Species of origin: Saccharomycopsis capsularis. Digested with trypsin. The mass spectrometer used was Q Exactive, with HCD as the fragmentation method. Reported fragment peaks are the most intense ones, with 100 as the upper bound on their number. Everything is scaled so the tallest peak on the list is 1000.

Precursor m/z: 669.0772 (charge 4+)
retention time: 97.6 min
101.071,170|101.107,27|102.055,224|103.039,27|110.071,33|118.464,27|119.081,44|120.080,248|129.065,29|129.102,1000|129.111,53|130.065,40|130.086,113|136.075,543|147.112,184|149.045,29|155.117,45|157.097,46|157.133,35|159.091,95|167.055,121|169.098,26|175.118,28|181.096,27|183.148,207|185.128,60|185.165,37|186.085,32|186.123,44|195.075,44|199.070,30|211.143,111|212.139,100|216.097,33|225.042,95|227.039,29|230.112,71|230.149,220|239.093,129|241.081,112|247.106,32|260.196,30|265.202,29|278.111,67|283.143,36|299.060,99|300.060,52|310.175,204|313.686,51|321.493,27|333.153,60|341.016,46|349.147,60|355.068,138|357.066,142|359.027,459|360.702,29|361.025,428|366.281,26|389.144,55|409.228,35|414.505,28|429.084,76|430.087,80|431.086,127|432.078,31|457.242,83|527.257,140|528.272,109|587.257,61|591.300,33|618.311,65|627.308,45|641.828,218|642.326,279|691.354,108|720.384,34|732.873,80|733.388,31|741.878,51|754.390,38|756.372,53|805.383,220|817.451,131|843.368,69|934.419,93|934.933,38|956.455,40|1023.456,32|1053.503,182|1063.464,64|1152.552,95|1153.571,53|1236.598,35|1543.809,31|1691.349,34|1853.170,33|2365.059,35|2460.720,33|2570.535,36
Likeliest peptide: TKPLWSRNPSEVTQDEYNAFYK
Est. probability: 90%
Also possible: none close
Modified residues: none | Calculated mass: 2672.2871 Da | Share of listed intensity explained: 43% | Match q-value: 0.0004 | Protein: Hsp90 family chaperone (DASC09_009120, A0AAV5QG49) | Observed mass: 2672.280 Da | Order not fixed by the main ion series: T1-K2, P3-W5, S6-D15
Fragment ions:
- 129.102: y1-H2O
- 136.075: immonium Y
- 642.326: y5
- 120.080: immonium F
- 102.055: immonium E
- 230.149: b2
- 805.383: y6
- 310.175: y2
- 147.112: y1
- 101.071: immonium Q
- 130.086: y1-NH3
- 528.272: y4
- 212.139: b2-H2O
- 159.091: immonium W
- 934.419: y7
- 457.242: y3
- 333.153: int(NAF)
- 349.147: int(YNA)
- 129.111: immonium R
- 313.686: b5(2+)
- 101.107: immonium K